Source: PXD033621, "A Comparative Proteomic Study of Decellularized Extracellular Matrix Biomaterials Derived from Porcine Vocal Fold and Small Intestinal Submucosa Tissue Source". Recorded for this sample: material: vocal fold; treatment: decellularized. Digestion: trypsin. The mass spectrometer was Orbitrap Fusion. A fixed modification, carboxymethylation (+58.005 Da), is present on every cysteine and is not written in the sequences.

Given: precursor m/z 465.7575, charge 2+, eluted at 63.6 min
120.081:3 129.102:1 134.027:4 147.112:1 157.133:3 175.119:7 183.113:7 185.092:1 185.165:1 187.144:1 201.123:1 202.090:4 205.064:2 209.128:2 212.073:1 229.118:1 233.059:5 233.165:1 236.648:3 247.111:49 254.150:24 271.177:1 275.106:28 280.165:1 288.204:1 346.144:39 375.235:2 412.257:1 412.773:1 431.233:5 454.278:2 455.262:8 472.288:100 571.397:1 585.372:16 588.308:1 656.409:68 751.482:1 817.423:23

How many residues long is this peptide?
Peptide length = 8 residues.

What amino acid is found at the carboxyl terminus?
Arginine (R)

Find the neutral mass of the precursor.
The value is 929.500 Da, the product of (m/z − 1.00728) and 2.

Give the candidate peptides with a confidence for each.
LCAIPSLR
Probability: 99%
Close rivals: n/a

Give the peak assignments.
472.288 (y4); 656.409 (y6); 247.111 (a2); 346.144 (b3); 275.106 (b2); 817.423 (y7); 585.372 (y5); 455.262 (y4-NH3); 175.119 (y1); 183.113 (int(SL-H2O)); 233.059 (int(CA)); 236.648 (y4++); 454.278 (y4-H2O); 205.064 (int(CA-CO)); 375.235 (y3); 271.177 (y2-NH3); 288.204 (y2); 201.123 (int(SL)); 185.092 (int(PS))

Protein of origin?
Albumin (ALB, P08835), residues 98 to 105 (shared; other genes: 26).

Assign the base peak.
m/z 472.288 is identified as y4, representing the last 4 residues (PSLR), charge 1+.